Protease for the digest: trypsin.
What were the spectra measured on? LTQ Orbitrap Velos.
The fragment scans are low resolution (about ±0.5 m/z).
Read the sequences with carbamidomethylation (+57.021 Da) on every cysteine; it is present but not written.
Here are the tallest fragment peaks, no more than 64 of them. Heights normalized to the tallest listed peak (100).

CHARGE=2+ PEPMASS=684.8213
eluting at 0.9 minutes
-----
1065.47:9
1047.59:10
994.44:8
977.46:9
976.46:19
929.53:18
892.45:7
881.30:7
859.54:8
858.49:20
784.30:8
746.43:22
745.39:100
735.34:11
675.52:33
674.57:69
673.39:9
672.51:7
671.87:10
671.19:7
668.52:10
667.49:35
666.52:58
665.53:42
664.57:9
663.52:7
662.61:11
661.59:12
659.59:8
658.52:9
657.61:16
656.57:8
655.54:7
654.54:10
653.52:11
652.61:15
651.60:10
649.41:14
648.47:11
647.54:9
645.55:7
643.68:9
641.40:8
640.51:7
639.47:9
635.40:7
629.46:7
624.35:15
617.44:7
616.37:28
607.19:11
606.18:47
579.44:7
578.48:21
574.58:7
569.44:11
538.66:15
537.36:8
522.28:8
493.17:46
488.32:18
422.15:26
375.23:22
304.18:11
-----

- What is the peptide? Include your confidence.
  {"EYM(ox)AIEQLAER": "99%"}

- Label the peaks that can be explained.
  304.18 is y2, 375.23 is y3, 422.15 is b3-18, 488.32 is y4, 493.17 is b4-18, 606.18 is b5-18, 607.19 is b5-18 13C, 616.37 is y5, 617.44 is y5 13C, 624.35 is b5, 735.34 is b6-18, 745.39 is y6, 746.43 is y6 13C, 858.49 is y7, 859.54 is y7 13C, 881.30 is b7, 929.53 is y8, 976.46 is b8-18, 994.44 is b8, 1047.59 is b9-18, 1065.47 is b9